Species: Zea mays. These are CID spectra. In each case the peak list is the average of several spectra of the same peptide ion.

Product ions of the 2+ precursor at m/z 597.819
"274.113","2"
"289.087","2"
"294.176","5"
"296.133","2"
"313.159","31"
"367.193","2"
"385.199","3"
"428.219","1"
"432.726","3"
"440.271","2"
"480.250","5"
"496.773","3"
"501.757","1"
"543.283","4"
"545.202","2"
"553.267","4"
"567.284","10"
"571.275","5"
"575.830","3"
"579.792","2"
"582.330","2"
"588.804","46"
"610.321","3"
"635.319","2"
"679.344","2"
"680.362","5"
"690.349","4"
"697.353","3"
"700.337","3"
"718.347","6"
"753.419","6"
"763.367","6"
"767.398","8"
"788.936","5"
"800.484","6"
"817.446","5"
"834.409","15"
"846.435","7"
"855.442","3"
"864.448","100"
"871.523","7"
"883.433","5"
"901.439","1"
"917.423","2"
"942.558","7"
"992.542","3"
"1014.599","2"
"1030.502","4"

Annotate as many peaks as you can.
y2 = 294.176 | y3 = 480.250 | y4 = 567.284 | y5 = 680.362 | y6 = 767.398 | y7 = 864.448 | y7²⁺ = 432.726 | y8 = 992.542 | y8²⁺ = 496.773 | b3 = 428.219 | b7 = 901.439 | y7-H2O = 846.435 | b2-H2O = 313.159 | b5-H2O = 610.321 | b6-H2O = 697.353 | b7-H2O = 883.433 | b8-H2O = 1030.502 | parent-H2O²⁺ = 588.804 | internal SW = 274.113 | internal PSLS = 385.199 | internal PSLSW = 571.275 | internal PSLSWF = 718.347

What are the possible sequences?
- W(ox)KPSLSWFK: 0.99

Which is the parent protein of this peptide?
Photosystem I P700 chlorophyll a apoprotein A2 (psaB, P04967), residues 161 to 169.

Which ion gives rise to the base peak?
The peak at m/z 864.448 is assigned to y7, which represents the last 7 residues (PSLSWFK), charge 1+.

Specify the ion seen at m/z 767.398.
m/z 767.398: y6, the last 6 residues (SLSWFK), charge 1+.

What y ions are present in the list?
y2, y3, y4, y5, y6, y7 and y8.